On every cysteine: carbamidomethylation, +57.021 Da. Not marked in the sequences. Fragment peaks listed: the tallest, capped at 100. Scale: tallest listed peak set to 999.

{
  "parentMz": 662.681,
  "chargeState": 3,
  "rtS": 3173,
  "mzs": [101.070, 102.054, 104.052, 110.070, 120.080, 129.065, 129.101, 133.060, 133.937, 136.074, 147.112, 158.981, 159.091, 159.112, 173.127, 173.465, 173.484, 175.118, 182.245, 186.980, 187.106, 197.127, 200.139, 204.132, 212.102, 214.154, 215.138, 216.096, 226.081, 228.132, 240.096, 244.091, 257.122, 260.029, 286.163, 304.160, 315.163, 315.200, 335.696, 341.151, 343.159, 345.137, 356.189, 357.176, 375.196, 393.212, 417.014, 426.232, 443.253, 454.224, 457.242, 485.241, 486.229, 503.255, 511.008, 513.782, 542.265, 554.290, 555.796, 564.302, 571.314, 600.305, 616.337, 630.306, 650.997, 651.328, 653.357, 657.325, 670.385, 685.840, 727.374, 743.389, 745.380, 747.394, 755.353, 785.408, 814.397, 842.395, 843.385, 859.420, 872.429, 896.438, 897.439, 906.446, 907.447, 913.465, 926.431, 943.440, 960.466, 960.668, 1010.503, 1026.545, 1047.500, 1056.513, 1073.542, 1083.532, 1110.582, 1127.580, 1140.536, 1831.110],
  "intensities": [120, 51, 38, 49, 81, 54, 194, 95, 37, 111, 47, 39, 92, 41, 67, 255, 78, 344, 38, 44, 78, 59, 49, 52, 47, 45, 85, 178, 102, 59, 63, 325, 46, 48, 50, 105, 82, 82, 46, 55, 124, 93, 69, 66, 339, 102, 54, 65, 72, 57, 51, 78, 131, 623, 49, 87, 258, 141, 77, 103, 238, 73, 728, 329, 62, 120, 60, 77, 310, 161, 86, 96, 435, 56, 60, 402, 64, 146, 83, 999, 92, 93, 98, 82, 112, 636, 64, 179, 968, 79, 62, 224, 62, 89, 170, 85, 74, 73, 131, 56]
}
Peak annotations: 101.07 is immonium Q | 102.05 is immonium E | 159.11 is int. SV-CO | 175.12 is y1 | 187.11 is int. SV | 197.13 is int. LT-H2O | 200.14 is int. VQ-CO | 215.14 is int. LT | 216.10 is int. TN | 228.13 is int. VQ | 244.09 is int. DQ | 257.12 is int. QQ | 286.16 is b5^2+ | 304.16 is y2 | 315.16 is int. SVQ | 315.20 is b3 | 335.70 is b6^2+ | 343.16 is int. QVD | 345.14 is int. TNE | 356.19 is int. VQQ | 357.18 is int. DQL | 375.20 is y3 | 393.21 is b7^2+ | 426.23 is b4-NH3 | 443.25 is b4 | 457.24 is b8^2+ | 485.24 is y4-H2O | 486.23 is y4-NH3 | 503.26 is y4 | 513.78 is b9^2+ | 554.29 is b5-NH3 | 555.80 is b10-NH3^2+ | 564.30 is b10^2+ | 571.31 is b5 | 616.34 is y5 | 653.36 is b6-NH3 | 670.39 is b6 | 685.84 is b12^2+ | 727.37 is y6-H2O | 745.38 is y6 | 785.41 is b7 | 842.40 is y7-NH3 | 859.42 is y7 | 896.44 is b8-NH3 | 897.44 is b16-H2O^2+ | 906.45 is b16^2+ | 913.47 is b8 | 943.44 is y8-NH3 | 960.47 is y8 | 1026.55 is b9 | 1056.51 is y9-NH3 | 1073.54 is y9 | 1110.58 is b10-NH3
Match: KSVQQVDQLTNELQAER
Match probability: 0.99
Modifications: none; Intensity explained: 72%; Organism: Labeo rohita; Neutral mass: 1985.021 Da; Order not fixed by the main ion series: K1-V3

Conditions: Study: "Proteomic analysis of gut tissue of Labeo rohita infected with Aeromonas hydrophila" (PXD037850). The specimen is from Labeo rohita. The sample: material: intestine tissue; treatment: vehicle (PBS injection); time: 48 hours post infection. Proteins were proteolysed with trypsin. Acquired on Orbitrap Fusion with HCD.